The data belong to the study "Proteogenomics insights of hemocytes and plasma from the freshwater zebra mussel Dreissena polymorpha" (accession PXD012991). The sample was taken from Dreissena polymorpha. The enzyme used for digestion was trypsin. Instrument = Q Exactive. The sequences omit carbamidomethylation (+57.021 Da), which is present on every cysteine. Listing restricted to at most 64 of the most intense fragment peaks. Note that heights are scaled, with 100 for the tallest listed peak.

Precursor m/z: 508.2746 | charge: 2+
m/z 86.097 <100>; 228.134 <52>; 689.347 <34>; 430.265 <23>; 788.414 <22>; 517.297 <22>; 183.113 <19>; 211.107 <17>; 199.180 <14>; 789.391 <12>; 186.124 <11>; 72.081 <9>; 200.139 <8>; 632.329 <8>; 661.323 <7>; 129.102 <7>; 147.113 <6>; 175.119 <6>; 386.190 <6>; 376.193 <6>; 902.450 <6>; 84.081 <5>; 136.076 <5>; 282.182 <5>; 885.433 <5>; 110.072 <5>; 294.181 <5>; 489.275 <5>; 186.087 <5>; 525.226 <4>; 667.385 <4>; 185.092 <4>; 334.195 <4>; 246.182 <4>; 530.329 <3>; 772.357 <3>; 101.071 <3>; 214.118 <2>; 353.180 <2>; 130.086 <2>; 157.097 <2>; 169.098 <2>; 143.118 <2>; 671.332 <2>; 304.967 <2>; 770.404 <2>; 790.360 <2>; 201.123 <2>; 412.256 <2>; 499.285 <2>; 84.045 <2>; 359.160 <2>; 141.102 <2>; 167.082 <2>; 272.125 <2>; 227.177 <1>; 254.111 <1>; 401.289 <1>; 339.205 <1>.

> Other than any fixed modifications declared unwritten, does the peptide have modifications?
None.

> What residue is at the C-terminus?
K (lysine).

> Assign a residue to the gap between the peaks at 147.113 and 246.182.
The gap equals 99.069 and corresponds to valine (V), which has a residue mass of 99.068.

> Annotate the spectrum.
72.081 immonium V; 84.081 immonium K-NH3; 86.097 immonium L/I; 129.102 y1-H2O; 130.086 y1-NH3; 147.113 y1; 157.097 internal-VG; 167.082 internal-SP-H2O; 185.092 internal-SP; 186.124 internal-NV-CO; 200.139 a2; 211.107 b2-NH3; 214.118 internal-NV; 228.134 b2; 246.182 y2; 272.125 internal-VGD; 412.256 y4-H2O; 430.265 y4; 499.285 y5-H2O; 517.297 y5; 632.329 y6; 671.332 y7-H2O; 689.347 y7; 770.404 y8-H2O; 788.414 y8; 885.433 y9-NH3; 902.450 y9

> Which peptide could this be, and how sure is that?
LNVGDSPSVK - 0.99

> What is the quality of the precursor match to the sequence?
The error is +0.1 ppm relative to the theoretical m/z of 508.2746.

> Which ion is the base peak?
m/z 86.097 is identified as immonium L/I, representing the immonium ion of leucine or isoleucine.

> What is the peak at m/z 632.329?
For m/z 632.329, the assignment is y6: the last 6 residues (DSPSVK), charge 1+.

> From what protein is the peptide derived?
Alpha-2-macroglobulin domain-containing protein (DPMN_187017, A0A9D4DPQ8), residues 567 to 576.